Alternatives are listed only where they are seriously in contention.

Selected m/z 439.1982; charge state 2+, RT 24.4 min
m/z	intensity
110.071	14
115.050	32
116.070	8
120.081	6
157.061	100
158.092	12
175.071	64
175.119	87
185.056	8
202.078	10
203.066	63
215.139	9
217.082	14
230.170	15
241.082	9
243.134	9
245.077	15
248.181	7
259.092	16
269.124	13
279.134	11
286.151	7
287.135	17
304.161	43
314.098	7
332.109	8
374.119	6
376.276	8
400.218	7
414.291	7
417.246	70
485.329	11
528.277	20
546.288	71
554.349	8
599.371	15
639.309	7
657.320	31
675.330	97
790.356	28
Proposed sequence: SDEEIER (confidence 99%)
Modifications: none
Monoisotopic mass: 876.3825 Da
Precursor error: -0.7 ppm
Explained intensity: 72%
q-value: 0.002
Order not fixed by the main ion series: none
Fragment ions:
110.071	14	?
115.050	32	?
116.070	8	?
120.081	6	?
157.061	100	?
158.092	12	y1-NH3
175.071	64	a2
175.119	87	y1
185.056	8	b2-H2O
202.078	10	?
203.066	63	b2
215.139	9	EI-CO internal
217.082	14	DE-CO internal
230.170	15	?
241.082	9	EE-H2O internal
243.134	9	EI internal
245.077	15	DE internal
248.181	7	?
259.092	16	EE internal
269.124	13	?
279.134	11	?
286.151	7	y2-H2O
287.135	17	y2-NH3
304.161	43	y2
314.098	7	b3-H2O
332.109	8	b3
374.119	6	DEE internal
376.276	8	?
400.218	7	y3-NH3
414.291	7	?
417.246	70	y3
485.329	11	?
528.277	20	y4-H2O
546.288	71	y4
554.349	8	?
599.371	15	?
639.309	7	?
657.320	31	y5-H2O
675.330	97	y5
790.356	28	y6

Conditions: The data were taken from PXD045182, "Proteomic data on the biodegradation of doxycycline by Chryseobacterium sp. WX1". The sample comes from Chryseobacterium sp. P567. Recorded for this sample: strain: WX1; material: cells; time: 24 h; medium: doxycycline degradation medium. Peptides were produced with trypsin as the protease. The peptide ions were fragmented by HCD; the mass spectrometer was Orbitrap Exploris 480.